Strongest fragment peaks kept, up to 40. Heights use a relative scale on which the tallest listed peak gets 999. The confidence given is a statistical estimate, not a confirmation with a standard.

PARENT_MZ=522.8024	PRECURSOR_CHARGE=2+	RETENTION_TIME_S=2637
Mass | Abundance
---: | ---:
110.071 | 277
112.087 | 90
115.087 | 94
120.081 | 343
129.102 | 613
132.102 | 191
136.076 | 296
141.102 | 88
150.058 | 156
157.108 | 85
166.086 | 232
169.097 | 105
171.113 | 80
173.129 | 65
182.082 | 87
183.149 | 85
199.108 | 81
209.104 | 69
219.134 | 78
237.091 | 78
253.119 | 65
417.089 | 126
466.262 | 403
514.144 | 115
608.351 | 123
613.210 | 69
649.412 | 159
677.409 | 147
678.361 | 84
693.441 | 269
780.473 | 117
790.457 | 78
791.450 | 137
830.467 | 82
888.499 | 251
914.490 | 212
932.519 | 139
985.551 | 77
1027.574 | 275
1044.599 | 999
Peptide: RPLSVRCTL [probable]
Precursor mass error: -0.7 ppm; Explained intensity: 25%; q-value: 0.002; Protein match: Platelet-derived growth factor receptor beta (PDGFRB, P09619)
Peak annotations:
112.087: immonium R-NH3
132.102: y1
678.361: y6
791.450: y7
888.499: y8
1044.599: precursor

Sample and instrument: The sample comes from Homo sapiens. Undigested sample; no protease applied. Mass spectrometer: orbitrap.